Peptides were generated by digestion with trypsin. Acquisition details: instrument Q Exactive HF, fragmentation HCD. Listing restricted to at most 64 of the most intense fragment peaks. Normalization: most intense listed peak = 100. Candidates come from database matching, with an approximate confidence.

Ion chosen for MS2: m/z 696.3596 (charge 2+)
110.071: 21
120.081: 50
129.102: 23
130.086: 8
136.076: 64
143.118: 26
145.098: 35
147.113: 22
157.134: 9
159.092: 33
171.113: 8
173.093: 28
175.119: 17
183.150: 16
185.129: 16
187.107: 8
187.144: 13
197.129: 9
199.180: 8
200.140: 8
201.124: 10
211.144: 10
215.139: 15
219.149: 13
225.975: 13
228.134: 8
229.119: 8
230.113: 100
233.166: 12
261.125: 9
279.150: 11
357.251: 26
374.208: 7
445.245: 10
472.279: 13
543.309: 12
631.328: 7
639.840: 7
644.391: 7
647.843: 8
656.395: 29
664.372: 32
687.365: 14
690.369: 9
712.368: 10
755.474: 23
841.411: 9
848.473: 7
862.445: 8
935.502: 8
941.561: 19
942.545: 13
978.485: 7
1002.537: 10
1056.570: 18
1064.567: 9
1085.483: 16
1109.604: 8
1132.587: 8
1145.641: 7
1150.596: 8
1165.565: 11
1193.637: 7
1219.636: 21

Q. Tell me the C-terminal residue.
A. Lysine (K).

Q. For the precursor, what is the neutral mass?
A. M = (m/z − 1.00728) × 2 = 1390.705 Da.

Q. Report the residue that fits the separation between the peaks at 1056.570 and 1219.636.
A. The gap equals 163.066 and corresponds to tyrosine (Y), which has a residue mass of 163.063.

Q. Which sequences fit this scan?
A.
  TAYDWVLADPLK (0.90)

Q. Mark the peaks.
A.
147.113	y1
357.251	y3
472.279	y4
543.309	y5
656.395	y6
755.474	y7
941.561	y8
1056.570	y9
1219.636	y10
173.093	b2
129.102	y1-H2O
130.086	y1-NH3
145.098	a2
687.365	precursor-H2O++
136.076	immonium Y
159.092	immonium W